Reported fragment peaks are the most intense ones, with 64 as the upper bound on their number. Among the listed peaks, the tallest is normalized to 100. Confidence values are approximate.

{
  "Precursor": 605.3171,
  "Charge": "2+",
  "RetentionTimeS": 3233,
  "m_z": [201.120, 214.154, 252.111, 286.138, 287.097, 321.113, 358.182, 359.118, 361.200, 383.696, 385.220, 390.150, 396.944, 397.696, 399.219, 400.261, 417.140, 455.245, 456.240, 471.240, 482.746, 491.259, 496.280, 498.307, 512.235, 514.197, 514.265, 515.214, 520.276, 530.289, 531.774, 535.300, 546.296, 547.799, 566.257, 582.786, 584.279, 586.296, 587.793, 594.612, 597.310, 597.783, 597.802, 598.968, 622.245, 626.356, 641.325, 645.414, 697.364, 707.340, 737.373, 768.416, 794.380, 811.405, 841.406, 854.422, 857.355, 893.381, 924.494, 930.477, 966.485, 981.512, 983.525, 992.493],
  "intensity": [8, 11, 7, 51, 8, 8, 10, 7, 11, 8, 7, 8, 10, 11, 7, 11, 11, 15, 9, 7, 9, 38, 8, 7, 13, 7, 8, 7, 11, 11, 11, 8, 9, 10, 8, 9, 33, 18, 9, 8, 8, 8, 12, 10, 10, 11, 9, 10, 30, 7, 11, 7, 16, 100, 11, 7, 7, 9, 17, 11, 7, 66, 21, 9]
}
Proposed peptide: DIGINIEGNHK (low, 50%); alternatively DIGLNIEGNHK (low, 50%)
The sequence fits with Ile and with Leu.
Precursor neutral mass: 1208.620 Da
Matched peaks for the first candidate: 201.120 a2, 252.111 internal NH, 286.138 b3, 397.696 y7-NH3++, 399.219 b4, 482.746 y9-NH3++, 491.259 y9++, 547.799 y10++, 584.279 y5, 626.356 b6, 697.364 y6, 737.373 b7-H2O, 794.380 y7-NH3, 811.405 y7, 924.494 y8, 981.512 y9

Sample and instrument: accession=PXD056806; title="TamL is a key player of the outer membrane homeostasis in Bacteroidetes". This one is from Flavobacterium johnsoniae. Proteins were proteolysed with trypsin. Measured on timsTOF Pro.